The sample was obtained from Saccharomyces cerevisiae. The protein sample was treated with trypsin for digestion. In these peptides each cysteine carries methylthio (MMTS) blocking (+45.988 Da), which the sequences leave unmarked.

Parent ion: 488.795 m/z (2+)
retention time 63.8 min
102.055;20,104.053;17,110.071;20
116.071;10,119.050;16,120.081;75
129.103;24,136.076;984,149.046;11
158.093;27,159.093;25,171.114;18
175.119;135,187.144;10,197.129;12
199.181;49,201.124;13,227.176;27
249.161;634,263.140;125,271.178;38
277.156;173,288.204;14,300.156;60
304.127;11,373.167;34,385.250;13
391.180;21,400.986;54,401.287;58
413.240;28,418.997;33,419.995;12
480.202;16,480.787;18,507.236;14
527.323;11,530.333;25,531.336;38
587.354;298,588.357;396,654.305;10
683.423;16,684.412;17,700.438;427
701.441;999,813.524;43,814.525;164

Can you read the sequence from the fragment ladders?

The precursor at m/z 488.795, charge 2+, has a neutral mass of 975.575 Da.

y ladder, starting at 19.018 for water plus a proton, read from the C-terminus:
y1 175.119: +156.101 = R
y2 288.204: +113.085 = L/I
y3 401.287: +113.083 = L/I
y4 530.333: +129.046 = E
y5 587.354: +57.021 = G
y6 700.438: +113.084 = L/I
y7 813.524: +113.086 = L/I
Step from the final y ion to the whole peptide (MH+): 163.06 = Y

Peptide matched to the spectrum: YLLGEILR, computed mass 975.575 Da. The ladders do not distinguish L from I.

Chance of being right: 99%
Annotated peaks:
m/z 175.119: y1
m/z 288.204: y2
m/z 401.287: y3
m/z 530.333: y4
m/z 587.354: y5
m/z 700.438: y6
m/z 813.524: y7
m/z 277.156: b2
m/z 158.093: y1-NH3
m/z 271.178: y2-NH3
m/z 249.161: a2
m/z 171.114: int(LG)
m/z 199.181: int(LL-CO)
m/z 227.176: int(LL)
m/z 300.156: int(LGE)
m/z 413.240: int(LLGE)
m/z 102.055: Imm-E
m/z 136.076: Imm-Y